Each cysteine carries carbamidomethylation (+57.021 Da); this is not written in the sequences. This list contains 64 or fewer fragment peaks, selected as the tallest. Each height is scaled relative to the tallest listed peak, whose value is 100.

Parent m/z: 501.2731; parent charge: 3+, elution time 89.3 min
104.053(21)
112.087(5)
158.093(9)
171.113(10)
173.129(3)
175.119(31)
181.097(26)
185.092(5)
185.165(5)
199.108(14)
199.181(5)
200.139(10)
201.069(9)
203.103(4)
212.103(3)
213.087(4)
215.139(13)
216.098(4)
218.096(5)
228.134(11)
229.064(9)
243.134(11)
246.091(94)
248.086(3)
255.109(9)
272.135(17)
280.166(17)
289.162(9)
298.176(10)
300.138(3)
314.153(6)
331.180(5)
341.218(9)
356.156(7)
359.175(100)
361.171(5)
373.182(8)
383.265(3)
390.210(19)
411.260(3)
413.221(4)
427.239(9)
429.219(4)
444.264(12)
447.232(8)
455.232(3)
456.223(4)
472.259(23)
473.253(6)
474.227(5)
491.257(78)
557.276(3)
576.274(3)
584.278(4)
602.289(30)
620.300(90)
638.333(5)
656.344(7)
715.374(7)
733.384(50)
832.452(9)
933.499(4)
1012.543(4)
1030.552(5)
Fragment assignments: {"immonium M": 104.053, "immonium R-NH3": 112.087, "y(1)-NH3": 158.093, "int(PT-CO)": 171.113, "y(1)": 175.119, "int(PT-H2O)": 181.097, "int(TT-H2O)": 185.092, "int(PT)": 199.108, "int(NL-CO)": 200.139, "int(TT)": 203.103, "int(IE-CO)": 215.139, "int(TN)": 216.098, "a(2)": 218.096, "int(NL)": 228.134, "b(2)-NH3": 229.064, "int(IE)": 243.134, "b(2)": 246.091, "y(2)-NH3": 272.135, "int(PTV-H2O)": 280.166, "y(2)": 289.162, "int(PTV)": 298.176, "a(3)": 331.180, "int(NLI)": 341.218, "b(3)": 359.175, "y(3)-NH3": 373.182, "y(3)": 390.210, "int(IPTV)": 411.260, "a(4)": 444.264, "b(4)-NH3": 455.232, "b(4)": 472.259, "y(4)-NH3": 474.227, "y(4)": 491.257, "y(5)-H2O": 602.289, "y(5)": 620.300, "y(6)-H2O": 715.374, "y(6)": 733.384, "y(7)": 832.452, "y(8)": 933.499, "y(9)-H2O": 1012.543, "y(9)": 1030.552}
Leading candidate: MNLIPTVIETTNR
Assignment confidence: 99%
Next best: n/a
Formula: C64H112N18O21S
Theoretical neutral mass: 1500.7970 Da
Precursor error: +0.3 ppm
Share of listed intensity explained: 87%
Bond coverage: 11 of 12
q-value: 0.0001
Taxon: Staphylococcus aureus

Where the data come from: Sampled organism(s): Staphylococcus aureus. The sample: strain: SA191REV (sequence type 239); material: cells; medium: LB. The digestion used trypsin. Instrument | Q Exactive HF.